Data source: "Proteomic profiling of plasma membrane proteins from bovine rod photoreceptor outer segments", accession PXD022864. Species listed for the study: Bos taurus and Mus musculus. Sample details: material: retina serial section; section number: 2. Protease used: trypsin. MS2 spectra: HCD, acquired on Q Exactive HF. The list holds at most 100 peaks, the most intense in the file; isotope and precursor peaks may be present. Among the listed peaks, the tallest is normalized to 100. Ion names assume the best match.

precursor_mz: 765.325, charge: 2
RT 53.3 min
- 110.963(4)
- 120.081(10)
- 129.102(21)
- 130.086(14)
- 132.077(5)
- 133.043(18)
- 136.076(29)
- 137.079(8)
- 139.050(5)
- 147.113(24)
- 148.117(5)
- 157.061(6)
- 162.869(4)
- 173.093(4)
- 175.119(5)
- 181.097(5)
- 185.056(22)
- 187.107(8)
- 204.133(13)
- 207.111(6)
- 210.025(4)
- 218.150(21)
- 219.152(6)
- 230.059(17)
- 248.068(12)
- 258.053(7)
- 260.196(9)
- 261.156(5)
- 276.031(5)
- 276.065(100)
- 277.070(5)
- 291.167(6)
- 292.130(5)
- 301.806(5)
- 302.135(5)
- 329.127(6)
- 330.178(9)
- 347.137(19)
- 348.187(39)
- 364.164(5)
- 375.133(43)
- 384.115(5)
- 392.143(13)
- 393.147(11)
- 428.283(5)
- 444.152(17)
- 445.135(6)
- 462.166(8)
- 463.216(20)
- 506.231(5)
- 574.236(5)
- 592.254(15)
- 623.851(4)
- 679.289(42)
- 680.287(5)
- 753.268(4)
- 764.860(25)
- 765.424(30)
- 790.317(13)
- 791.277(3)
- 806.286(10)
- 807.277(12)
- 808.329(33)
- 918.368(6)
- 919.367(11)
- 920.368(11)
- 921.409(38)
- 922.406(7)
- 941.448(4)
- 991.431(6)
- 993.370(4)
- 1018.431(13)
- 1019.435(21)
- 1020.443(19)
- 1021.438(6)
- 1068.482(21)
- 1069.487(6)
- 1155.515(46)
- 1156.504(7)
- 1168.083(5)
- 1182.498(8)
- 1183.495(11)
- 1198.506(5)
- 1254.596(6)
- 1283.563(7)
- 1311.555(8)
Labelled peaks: 147.11 y1, 204.13 y2, 291.17 y3, 348.19 y4, 463.22 y5, 592.25 y6, 679.29 y7, 808.33 y8, 921.41 y9, 1068.48 y10, 1155.52 y11, 1254.60 y12, 276.07 b2, 375.13 b3, 462.17 b4, 129.10 y1-H2O, 130.09 y1-NH3, 187.11 y2-NH3, 330.18 y4-H2O, 790.32 y8-H2O, 258.05 b2-H2O, 444.15 b4-H2O, 133.04 a1, 248.07 a2, 347.14 a3, 302.14 internal-DVS, 120.08 F immonium, 148.12 y1 isotope, 277.07 b2 isotope, 680.29 y7 isotope, 922.41 y9 isotope, 1069.49 y10 isotope
Interpretation: C[+57.0215]DVSFLESEDGSGK (confident)
Molecular formula: C62H96N16O27S | Monoisotopic mass: 1528.6352 Da | Cleavages seen: 12 of 13 | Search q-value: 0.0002 | Measured neutral mass: 1528.635 Da | Order not fixed by the main ion series: C1-D2